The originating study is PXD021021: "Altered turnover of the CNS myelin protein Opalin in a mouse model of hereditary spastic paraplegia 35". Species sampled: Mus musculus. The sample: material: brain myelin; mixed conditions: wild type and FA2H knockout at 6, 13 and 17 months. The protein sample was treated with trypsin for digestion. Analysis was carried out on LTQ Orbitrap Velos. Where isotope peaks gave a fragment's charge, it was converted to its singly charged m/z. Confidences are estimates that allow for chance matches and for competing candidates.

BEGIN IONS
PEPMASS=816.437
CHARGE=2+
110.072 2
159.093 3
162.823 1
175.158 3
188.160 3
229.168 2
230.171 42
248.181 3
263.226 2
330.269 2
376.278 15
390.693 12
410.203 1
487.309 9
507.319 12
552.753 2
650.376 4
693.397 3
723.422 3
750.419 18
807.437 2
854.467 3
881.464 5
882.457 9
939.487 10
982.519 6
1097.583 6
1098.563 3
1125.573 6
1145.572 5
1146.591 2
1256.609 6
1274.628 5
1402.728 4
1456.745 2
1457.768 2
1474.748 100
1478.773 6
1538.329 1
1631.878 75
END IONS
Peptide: K[TMT6plex]EYTMGWMK[TMT6plex] (70%) / [TMT6plex]-KEYTMGWMK[TMT6plex] (30%)
The peaks do not settle the modification site.
Protein match: NAD-dependent protein deacetylase sirtuin-2 (Sirt2, Q8VDQ8)
Annotated peaks under the best match:
- 159.093: W immonium
- 230.171: intact tag
- 330.269: a1
- 376.278: y1
- 487.309: b2
- 507.319: y2
- 650.376: b3
- 693.397: y3
- 750.419: y4
- 807.437: precursor-H2O++
- 854.467: a5
- 881.464: y5
- 882.457: b5
- 939.487: b6
- 982.519: y6
- 1125.573: b7
- 1145.572: y7
- 1256.609: b8
- 1274.628: y8
- 1631.878: precursor